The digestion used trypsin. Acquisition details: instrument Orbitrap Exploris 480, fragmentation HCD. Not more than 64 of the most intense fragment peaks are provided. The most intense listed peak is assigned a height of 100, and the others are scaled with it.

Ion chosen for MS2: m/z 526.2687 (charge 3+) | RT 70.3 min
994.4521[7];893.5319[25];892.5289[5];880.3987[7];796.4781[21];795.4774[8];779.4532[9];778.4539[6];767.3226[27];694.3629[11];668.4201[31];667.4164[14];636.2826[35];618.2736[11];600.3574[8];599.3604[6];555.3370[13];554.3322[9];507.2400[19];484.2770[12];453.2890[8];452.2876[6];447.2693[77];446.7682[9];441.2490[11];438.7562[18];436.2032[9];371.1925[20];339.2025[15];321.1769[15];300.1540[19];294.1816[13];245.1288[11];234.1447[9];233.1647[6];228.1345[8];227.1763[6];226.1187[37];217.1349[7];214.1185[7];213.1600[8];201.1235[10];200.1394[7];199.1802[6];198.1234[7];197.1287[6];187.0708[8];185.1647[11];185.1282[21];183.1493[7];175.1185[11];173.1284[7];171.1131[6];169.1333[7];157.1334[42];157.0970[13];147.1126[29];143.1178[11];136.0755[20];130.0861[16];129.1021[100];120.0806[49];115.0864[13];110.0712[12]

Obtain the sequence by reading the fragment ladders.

The precursor's neutral mass is 1575.784 Da, given m/z 526.2687 and charge 3+.

y fragments, read from the C-terminus, starting with one water and one proton (19.018):
y1 147.1126: +128.0948 = K
y2 234.1447: +87.0321 = S
y3 321.1769: +87.0322 = S
y4 436.2032: +115.0263 = D
y5 507.2400: +71.0368 = A
y6 636.2826: +129.0426 = E
y7 767.3226: +131.0400 = M
y8 880.3987: +113.0761 = L/I
y9 994.4521: +114.0534 = N
Whole peptide (MH+) minus the last y ion: 582.34 = unidentified residues

In the b series, reading runs from the N-terminus and begins at a proton (1.007):
b2 185.1282: +184.1209 = a gap consistent with A + L/I
b3 300.1540: +115.0258 = D
b4 371.1925: +71.0385 = A
b5 484.2770: +113.0845 = L/I

The complement of y 994.4521 lies 99.07 from b 484.2770: V

These singly charged ions give only part of the sequence: <gap 184.1209>DALVNLMEADSSK. L = Leu or Ile.

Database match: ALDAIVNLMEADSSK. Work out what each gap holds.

AL weighs 184.121, for the gap of 184.1209.
Total: 1575.781 Da calculated, 1575.784 Da from the precursor.

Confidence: very high, 99%
Ion assignments: y(1)+ 147.11; y(2)+ 234.14; y(3)+ 321.18; y(4)+ 436.20; y(5)+ 507.24; y(6)+ 636.28; y(7)+ 767.32; y(8)+ 880.40; y(9)+ 994.45; b(2)+ 185.13; b(3)+ 300.15; b(4)+ 371.19; b(5)+ 484.28; y(1)-H2O+ 129.10; y(1)-NH3+ 130.09; y(6)-H2O+ 618.27; a(2)+ 157.13